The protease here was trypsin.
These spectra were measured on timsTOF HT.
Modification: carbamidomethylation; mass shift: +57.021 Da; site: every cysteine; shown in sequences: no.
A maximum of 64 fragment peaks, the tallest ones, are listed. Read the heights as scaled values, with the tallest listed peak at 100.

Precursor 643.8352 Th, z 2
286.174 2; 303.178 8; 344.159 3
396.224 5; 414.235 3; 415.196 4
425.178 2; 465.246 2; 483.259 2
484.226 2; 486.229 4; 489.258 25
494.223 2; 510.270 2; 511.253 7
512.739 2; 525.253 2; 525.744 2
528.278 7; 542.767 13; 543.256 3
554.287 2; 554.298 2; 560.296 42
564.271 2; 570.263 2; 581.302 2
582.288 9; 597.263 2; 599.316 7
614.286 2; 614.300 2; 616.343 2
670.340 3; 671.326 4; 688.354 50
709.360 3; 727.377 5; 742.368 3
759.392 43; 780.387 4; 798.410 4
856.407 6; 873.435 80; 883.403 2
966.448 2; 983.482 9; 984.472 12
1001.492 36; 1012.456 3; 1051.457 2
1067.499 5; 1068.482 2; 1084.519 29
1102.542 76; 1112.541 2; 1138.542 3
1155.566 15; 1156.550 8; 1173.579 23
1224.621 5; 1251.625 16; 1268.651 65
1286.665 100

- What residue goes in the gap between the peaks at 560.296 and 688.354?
  Here the gap is 128.058, a match for glutamine (Q) with its residue mass of 128.059.

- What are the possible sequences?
  * IATQNAQAWQR - confident, 99%

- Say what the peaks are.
  b3	286.174
y2	303.178
int TQN	344.159
b4-H2O	396.224
b4	414.235
int ATQN	415.196
y3	489.258
b5-H2O	510.270
b5-NH3	511.253
b5	528.278
y9-H2O++	542.767
y9-NH3++	543.256
y4	560.296
b6-H2O	581.302
b6-NH3	582.288
b6	599.316
y5-NH3	671.326
y5	688.354
b7-H2O	709.360
b7	727.377
y6-NH3	742.368
y6	759.392
b8	798.410
y7-NH3	856.407
y7	873.435
y8	1001.492
y9-H2O	1084.519
y9	1102.542
b10	1112.541
y10-H2O	1155.566
y10-NH3	1156.550
y10	1173.579
precursor	1286.665